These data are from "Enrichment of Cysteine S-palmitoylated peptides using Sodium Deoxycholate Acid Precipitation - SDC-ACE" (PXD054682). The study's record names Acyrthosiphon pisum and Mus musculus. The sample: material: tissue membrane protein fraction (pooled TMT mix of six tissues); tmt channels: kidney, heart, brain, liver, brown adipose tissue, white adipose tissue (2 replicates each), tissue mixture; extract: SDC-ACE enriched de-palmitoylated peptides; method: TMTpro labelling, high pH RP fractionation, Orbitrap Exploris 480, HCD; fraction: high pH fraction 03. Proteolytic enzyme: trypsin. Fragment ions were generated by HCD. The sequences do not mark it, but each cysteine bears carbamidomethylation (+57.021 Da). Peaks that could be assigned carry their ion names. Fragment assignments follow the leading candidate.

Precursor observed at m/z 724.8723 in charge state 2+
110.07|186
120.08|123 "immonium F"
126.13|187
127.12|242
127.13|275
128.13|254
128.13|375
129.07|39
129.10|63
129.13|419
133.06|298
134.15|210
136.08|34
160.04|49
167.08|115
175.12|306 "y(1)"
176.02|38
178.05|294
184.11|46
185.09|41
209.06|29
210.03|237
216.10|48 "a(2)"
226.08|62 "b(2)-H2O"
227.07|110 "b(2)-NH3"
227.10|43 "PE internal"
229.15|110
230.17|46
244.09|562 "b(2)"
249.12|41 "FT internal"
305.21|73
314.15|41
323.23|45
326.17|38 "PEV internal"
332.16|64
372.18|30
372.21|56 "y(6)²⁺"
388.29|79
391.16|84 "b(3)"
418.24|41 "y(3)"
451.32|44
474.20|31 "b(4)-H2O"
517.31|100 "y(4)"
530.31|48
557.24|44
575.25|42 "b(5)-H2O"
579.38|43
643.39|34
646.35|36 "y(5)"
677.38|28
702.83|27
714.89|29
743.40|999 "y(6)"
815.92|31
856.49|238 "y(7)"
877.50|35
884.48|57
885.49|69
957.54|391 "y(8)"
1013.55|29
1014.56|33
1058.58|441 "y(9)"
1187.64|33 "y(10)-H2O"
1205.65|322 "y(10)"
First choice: DQFTTLPEVKDR (99%)
Elemental formula: C63H101N17O22; Calculated mass: 1447.7307 Da; Precursor mass error: -0.5 ppm; Matched intensity: 48%; Organism: Mus musculus; Measured neutral mass: 1447.730 Da